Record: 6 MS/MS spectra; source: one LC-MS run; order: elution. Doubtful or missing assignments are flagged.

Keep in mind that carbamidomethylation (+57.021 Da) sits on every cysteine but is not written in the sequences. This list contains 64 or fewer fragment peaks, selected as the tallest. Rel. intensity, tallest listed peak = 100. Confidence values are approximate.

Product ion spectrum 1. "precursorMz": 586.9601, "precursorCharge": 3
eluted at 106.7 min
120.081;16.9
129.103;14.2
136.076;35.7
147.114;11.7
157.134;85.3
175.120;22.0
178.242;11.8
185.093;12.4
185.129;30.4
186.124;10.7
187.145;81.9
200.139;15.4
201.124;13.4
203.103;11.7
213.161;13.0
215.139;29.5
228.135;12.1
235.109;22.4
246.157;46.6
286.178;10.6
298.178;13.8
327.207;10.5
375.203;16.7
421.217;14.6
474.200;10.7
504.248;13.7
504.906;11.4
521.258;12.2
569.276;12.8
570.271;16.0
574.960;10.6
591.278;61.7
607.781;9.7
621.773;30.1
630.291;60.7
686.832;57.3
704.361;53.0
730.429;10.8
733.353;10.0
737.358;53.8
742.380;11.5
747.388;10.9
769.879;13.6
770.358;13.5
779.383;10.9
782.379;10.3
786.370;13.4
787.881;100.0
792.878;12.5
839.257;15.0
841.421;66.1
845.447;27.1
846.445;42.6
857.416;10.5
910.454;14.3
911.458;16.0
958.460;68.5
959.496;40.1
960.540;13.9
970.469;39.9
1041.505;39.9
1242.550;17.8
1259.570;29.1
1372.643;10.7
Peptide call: not identified

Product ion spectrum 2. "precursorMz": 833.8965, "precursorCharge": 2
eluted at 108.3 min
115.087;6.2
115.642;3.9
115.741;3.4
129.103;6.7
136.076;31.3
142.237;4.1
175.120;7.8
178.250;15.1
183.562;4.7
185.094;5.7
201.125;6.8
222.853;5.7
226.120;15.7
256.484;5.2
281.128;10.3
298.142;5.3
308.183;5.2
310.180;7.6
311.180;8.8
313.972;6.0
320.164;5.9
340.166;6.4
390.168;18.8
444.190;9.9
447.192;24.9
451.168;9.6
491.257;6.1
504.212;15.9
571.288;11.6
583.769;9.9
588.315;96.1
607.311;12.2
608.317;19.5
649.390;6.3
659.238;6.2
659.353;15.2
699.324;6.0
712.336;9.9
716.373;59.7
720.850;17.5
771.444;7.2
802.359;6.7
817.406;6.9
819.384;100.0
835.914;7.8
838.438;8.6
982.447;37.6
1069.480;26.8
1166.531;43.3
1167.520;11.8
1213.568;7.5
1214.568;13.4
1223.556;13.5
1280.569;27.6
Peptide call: unassigned

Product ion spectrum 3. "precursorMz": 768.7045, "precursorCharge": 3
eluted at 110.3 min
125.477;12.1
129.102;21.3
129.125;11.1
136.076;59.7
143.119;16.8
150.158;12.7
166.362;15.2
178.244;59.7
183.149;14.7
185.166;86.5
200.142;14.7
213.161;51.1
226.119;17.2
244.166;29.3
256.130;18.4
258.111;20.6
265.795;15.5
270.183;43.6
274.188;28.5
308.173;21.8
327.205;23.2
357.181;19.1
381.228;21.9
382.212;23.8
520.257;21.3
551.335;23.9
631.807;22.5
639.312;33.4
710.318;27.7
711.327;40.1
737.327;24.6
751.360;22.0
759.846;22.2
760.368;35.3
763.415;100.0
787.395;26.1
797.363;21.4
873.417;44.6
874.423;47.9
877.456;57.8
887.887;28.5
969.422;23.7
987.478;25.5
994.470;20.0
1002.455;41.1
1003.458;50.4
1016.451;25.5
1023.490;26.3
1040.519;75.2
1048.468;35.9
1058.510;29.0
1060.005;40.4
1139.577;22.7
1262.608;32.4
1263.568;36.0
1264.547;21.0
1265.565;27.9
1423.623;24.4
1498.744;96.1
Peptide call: not identified

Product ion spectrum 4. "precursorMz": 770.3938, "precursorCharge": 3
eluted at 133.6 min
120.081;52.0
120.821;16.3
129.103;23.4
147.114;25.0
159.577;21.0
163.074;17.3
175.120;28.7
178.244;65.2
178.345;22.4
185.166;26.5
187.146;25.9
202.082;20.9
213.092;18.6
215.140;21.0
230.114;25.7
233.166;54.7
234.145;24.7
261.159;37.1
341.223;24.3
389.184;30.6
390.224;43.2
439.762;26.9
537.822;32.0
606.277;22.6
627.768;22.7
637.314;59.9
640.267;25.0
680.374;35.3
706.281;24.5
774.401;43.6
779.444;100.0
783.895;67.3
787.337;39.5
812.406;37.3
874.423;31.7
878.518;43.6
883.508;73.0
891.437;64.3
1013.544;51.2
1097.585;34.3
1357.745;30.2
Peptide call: RESPPIVVLTIDTTFSGDM(ox)SK
Estimated confidence: high
Runners-up: none
Marked peaks: 147.11: y1, 234.15: y2, 640.27: y6, 787.34: y7, 680.37: b6, 779.44: b7, 390.22: b7++, 878.52: b8, 439.76: b8++, 129.10: y1-H2O, 537.82: b10-H2O++, 120.08: F immonium

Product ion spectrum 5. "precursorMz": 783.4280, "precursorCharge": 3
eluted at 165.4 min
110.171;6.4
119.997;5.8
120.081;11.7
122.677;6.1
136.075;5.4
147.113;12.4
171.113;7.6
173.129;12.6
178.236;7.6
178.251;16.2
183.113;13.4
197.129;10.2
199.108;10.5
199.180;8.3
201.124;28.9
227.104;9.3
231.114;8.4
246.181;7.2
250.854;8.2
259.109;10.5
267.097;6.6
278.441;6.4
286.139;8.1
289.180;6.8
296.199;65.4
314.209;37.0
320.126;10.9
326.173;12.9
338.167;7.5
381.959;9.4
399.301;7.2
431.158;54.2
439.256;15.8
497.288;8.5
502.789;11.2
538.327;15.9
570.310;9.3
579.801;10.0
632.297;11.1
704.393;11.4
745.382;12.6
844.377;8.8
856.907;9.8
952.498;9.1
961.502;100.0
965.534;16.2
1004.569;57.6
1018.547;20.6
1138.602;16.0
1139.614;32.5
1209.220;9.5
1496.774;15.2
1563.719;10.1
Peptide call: no reliable match

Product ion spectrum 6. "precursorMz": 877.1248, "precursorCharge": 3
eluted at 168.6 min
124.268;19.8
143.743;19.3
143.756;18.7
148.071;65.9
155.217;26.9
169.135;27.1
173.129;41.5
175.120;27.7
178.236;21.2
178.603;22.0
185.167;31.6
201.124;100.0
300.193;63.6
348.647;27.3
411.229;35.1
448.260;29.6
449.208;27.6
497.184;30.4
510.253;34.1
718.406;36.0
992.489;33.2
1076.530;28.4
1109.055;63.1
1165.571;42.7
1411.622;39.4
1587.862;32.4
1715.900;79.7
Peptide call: no peptide assigned

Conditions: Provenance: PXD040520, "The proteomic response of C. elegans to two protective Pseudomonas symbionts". The biological material was derived from Caenorhabditis elegans. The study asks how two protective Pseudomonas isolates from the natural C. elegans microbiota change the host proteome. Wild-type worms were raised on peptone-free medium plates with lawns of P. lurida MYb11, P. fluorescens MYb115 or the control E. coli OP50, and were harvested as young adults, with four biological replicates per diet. About 1,500 worms per replicate were lysed with SDS/guanidinium buffer, sonicated with glass beads, reduced, alkylated and digested by SP3. Label-free DDA HCD nanoLC-MS/MS used a 2 h gradient on a 50 cm C18 column with an Orbitrap Fusion Lumos. Conditions of this sample: material: whole body; genotype: wild type; treatment: Pseudomonas lurida MYb11; time: 12 h post L4 (young adult); medium: peptone-free medium plates. Digest: trypsin. The measurements used Orbitrap Fusion Lumos as the mass spectrometer and HCD for fragmentation.